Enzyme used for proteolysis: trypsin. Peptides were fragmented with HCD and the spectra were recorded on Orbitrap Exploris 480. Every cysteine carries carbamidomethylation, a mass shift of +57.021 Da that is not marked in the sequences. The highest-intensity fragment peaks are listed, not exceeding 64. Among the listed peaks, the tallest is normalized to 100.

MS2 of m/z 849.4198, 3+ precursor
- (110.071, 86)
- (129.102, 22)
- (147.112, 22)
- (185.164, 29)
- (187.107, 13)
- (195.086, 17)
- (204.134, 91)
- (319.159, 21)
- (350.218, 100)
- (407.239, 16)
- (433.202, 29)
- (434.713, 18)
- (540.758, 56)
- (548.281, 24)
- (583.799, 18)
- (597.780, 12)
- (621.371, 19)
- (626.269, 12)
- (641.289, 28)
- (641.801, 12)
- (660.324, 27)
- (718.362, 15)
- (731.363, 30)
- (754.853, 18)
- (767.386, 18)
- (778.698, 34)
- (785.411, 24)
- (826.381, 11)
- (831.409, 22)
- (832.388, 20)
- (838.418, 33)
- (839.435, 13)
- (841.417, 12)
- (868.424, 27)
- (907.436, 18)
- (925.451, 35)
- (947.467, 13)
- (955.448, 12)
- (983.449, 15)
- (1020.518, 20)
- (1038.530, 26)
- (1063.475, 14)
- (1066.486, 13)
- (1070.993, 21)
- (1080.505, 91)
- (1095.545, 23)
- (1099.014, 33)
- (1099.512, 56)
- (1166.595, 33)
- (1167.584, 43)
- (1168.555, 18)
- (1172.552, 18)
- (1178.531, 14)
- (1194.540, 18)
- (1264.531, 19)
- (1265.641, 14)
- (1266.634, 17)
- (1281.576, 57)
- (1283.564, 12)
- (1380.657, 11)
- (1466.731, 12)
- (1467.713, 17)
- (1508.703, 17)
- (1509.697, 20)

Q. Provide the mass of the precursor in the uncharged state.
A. Subtract 1.00728 from the m/z and multiply the result by 3: 2545.238 Da.

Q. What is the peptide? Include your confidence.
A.
* LVHGSCLASIGAVSNPDHANINDGK	very high, 99%

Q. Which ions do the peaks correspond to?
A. 147.112 -> y1, 204.134 -> y2, 319.159 -> y3, 433.202 -> y4, 660.324 -> y6, 731.363 -> y7, 868.424 -> y8, 434.713 -> y8^2+, 983.449 -> y9, 1080.505 -> y10, 540.758 -> y10^2+, 1194.540 -> y11, 597.780 -> y11^2+, 1281.576 -> y12, 641.289 -> y12^2+, 1380.657 -> y13, 1508.703 -> y15, 754.853 -> y15^2+, 1099.014 -> y22^2+, 778.698 -> y23^3+, 350.218 -> b3, 407.239 -> b4, 767.386 -> b7, 838.418 -> b8, 925.451 -> b9, 1038.530 -> b10, 1095.545 -> b11, 548.281 -> b11^2+, 1166.595 -> b12, 583.799 -> b12^2+, 1466.731 -> b15, 129.102 -> y1-18, 187.107 -> y2-17, 1063.475 -> y10-17, 1264.531 -> y12-17, 907.436 -> b9-18, 1020.518 -> b10-18, 831.409 -> b17-17^2+, 185.164 -> a2, 195.086 -> HG internal, 110.071 -> imm H, 1099.512 -> y22^2+ isotope, 1509.697 -> y15 isotope